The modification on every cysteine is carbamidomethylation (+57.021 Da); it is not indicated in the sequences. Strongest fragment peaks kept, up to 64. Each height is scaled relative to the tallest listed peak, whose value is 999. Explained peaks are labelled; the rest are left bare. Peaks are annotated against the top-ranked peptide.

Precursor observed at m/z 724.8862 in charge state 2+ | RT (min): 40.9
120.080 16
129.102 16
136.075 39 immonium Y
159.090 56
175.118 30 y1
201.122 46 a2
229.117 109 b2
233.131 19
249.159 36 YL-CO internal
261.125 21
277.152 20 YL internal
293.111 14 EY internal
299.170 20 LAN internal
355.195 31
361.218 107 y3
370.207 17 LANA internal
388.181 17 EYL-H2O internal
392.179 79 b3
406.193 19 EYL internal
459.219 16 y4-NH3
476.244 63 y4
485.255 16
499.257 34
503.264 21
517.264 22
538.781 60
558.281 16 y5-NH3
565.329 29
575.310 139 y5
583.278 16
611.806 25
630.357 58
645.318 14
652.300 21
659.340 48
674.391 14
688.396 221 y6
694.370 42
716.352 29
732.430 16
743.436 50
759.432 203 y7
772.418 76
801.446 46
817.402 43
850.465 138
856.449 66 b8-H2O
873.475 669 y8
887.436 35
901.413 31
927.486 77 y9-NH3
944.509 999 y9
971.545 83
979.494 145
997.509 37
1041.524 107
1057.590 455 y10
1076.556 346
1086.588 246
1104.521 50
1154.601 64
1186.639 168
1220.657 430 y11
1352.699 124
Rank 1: VEYLANAIVDSVR
P(correct): 99%
Chemical formula: C64H105N17O21; Calculated mass: 1447.7671 Da; Error: -6.4 ppm; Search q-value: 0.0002; Protein match: Aspartate aminotransferase (PPAR00522_LOCUS18601, A0A7S0YPE3); Protein positions: 433-445

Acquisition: Sample species: Polytomella sp. SAG 198.80. Recorded for this sample: strain: SAG 198.80; material: cells; medium: HAP medium with acetate (1 gC/L); time: exponential growth phase. Protein cleavage by trypsin. Measured on Q Exactive HF.